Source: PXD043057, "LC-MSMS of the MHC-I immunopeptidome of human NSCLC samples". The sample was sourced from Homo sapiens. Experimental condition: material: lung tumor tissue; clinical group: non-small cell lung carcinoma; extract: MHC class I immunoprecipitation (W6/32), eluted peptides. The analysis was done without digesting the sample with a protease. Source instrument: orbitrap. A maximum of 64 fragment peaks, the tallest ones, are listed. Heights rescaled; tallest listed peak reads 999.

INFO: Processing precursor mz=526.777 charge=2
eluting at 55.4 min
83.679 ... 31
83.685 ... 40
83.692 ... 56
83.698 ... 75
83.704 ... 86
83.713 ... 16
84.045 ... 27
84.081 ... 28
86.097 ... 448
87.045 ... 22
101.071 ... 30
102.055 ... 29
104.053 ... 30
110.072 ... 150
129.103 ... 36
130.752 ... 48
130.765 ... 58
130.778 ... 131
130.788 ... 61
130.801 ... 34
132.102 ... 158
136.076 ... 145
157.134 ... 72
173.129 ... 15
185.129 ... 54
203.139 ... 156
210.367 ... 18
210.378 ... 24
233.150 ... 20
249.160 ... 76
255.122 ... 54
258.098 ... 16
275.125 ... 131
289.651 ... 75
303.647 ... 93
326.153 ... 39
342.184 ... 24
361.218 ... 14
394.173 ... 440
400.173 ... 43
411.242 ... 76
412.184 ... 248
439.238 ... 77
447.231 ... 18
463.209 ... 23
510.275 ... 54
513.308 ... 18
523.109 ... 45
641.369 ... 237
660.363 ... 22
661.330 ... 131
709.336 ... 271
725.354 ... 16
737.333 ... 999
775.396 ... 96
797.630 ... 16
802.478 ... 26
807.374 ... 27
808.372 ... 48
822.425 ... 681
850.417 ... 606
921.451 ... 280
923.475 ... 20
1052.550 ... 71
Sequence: HHHPPMIAL
Match confidence: very strong
Modified residues: none | Explained intensity: 74% | Cleavages seen: 7 of 8 | Species: Homo sapiens | Stretches of unproven order: none
Identified fragments: {"Imm-L/I": 86.097, "Imm-M": 104.053, "Imm-H": 110.072, "y1": 132.102, "y2-H2O": 185.129, "y2": 203.139, "b4 2+": 255.122, "b2": 275.125, "b5 2+": 303.647, "int PPM": 326.153, "int PMI": 342.184, "b3-H2O": 394.173, "b3": 412.184, "int PPMI": 439.238, "int HPPM": 463.209, "int PPMIA": 510.275, "y6": 641.369, "a6": 709.336, "b6": 737.333, "a7": 822.425, "b7": 850.417, "b8": 921.451, "parent": 1052.550}